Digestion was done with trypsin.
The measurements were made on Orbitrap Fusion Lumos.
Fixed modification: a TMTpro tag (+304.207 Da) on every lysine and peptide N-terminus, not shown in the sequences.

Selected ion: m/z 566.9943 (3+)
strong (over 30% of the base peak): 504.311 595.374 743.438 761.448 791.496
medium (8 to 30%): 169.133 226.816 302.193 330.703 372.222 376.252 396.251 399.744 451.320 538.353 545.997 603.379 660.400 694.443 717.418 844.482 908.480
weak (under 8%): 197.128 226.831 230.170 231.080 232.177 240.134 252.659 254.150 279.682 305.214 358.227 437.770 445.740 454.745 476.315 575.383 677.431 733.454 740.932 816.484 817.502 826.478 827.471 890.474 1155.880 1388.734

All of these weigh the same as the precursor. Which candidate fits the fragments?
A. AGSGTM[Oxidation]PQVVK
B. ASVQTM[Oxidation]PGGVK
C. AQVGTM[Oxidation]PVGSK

C = AQVGTM[Oxidation]PVGSK.

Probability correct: 0.99
Assignments: 451.320 [y1], 538.353 [y2], 595.374 [y3], 694.443 [y4], 791.496 [y5], 396.251 [y5^2], 376.252 [b1], 504.311 [b2], 603.379 [b3], 660.400 [b4], 761.448 [b5], 908.480 [b6], 743.438 [b5-18], 844.482 [b6-64], 890.474 [b6-18], 476.315 [a2], 575.383 [a3], 733.454 [a5], 169.133 [int(PV-28)], 197.128 [int(PV)], 254.150 [int(PVG)], 305.214 [cleaved tag]